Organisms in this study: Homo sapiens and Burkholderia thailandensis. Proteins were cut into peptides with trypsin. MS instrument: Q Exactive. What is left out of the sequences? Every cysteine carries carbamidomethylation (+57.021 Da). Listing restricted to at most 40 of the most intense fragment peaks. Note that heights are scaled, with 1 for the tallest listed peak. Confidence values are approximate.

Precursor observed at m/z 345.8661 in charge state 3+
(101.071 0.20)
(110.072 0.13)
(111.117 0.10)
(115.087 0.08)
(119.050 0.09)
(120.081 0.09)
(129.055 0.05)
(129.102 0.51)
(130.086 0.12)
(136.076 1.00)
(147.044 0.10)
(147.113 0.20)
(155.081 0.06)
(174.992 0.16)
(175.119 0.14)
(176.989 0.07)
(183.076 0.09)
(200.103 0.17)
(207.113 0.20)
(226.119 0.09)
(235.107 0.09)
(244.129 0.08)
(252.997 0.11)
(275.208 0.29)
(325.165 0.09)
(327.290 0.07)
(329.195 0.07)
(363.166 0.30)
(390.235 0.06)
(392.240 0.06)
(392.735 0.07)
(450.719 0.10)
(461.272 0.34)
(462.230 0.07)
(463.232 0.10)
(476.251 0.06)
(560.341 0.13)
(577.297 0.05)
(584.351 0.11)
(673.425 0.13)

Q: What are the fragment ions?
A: Q immonium 101.071 | y1-H2O 129.102 | y1-NH3 130.086 | Y immonium 136.076 | y1 147.113 | internal AQ 200.103 | a2 207.113 | b2 235.107 | internal DK 244.129 | y2 275.208 | b3 363.166 | y3 390.235 | y7-H2O++ 392.240 | y7-NH3++ 392.735 | y4 461.272 | b4 476.251 | y5 560.341 | y6 673.425

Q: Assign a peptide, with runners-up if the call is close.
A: YAQLVADKK
Posterior probability: 99%